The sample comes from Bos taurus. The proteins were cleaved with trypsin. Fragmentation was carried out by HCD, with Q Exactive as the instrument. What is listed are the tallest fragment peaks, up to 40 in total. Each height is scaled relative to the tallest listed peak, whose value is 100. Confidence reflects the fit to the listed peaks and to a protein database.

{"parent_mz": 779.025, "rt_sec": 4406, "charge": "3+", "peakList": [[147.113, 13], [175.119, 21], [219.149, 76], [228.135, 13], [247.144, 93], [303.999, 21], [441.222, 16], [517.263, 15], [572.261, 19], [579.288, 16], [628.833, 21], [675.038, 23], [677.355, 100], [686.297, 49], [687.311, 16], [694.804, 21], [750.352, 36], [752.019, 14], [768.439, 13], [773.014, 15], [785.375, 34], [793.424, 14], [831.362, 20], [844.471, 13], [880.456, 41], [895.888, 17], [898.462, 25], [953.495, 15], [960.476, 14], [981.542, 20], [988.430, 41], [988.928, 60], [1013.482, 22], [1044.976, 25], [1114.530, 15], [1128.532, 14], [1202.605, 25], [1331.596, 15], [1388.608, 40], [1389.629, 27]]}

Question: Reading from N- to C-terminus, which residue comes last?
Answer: Arginine (R)

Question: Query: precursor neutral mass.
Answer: It is 2334.053 Da, since (m/z − 1.00728) × 3 gives that value.

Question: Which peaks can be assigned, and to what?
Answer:
* 175.119 = y1
* 219.149 = a2
* 228.135 = int IGG
* 247.144 = b2
* 441.222 = y3
* 572.261 = y4
* 686.297 = y5
* 694.804 = y12^2+
* 773.014 = precursor-H2O^3+
* 785.375 = y6
* 831.362 = y14^2+
* 880.456 = y7-H2O
* 895.888 = y15^2+
* 898.462 = y7
* 988.430 = y17^2+
* 988.928 = y17^2+ isotope
* 1013.482 = y8
* 1044.976 = y18^2+
* 1114.530 = y9
* 1331.596 = y11
* 1388.608 = y12

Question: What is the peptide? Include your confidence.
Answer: VFIGQEC[Carbamidomethyl]IGGC[Carbamidomethyl]TDLVNMHER
Estimated confidence: firm, 99%
Next best: none in contention

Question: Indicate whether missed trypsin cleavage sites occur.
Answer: No, none.

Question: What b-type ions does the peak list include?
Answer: b2.

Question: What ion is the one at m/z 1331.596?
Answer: At m/z 1331.596: y11, corresponding to the last 11 residues (GCTDLVNMHER), charge 1+.

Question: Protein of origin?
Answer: Glutaredoxin-1 (GLRX, P10575), residues 73 to 92 (shared; other genes: 1).